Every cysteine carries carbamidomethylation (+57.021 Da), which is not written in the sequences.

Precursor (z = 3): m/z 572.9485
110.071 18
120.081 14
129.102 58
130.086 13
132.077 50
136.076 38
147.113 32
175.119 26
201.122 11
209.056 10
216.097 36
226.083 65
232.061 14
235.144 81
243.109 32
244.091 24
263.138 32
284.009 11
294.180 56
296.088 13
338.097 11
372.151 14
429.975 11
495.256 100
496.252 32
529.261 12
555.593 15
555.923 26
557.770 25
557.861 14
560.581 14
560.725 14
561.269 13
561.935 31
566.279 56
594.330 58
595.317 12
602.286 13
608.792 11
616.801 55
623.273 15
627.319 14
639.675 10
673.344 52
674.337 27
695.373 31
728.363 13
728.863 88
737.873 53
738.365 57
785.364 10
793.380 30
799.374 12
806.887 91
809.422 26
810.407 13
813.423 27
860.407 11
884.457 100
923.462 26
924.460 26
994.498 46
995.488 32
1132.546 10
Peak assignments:
147.11 y1
294.18 y2
495.26 y4
594.33 y5
695.37 y6
809.42 y7
923.46 y8
994.50 y9
566.28 y10 2+
616.80 y11 2+
673.34 y12 2+
737.87 y13 2+
243.11 b2
372.15 b3
129.10 y1-H2O
130.09 y1-NH3
557.77 y10-NH3 2+
728.86 y13-H2O 2+
793.38 y14-NH3 2+
226.08 b2-NH3
201.12 int TV
216.10 int NT
110.07 imm(H)
120.08 imm(F)
924.46 y8 isotope
Peptide candidates:
* NQQ[Deamidated]ITHANNTVSNFK (confidence 95%)
Modifications: deamidation on Q3
Chemical formula: C72H113N23O26
Calculated mass: 1715.8227 Da
Share of listed intensity explained: 51%
Organism: Homo sapiens

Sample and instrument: Taxonomy: Homo sapiens. The digestion used trypsin. Tandem mass spectra were obtained by HCD.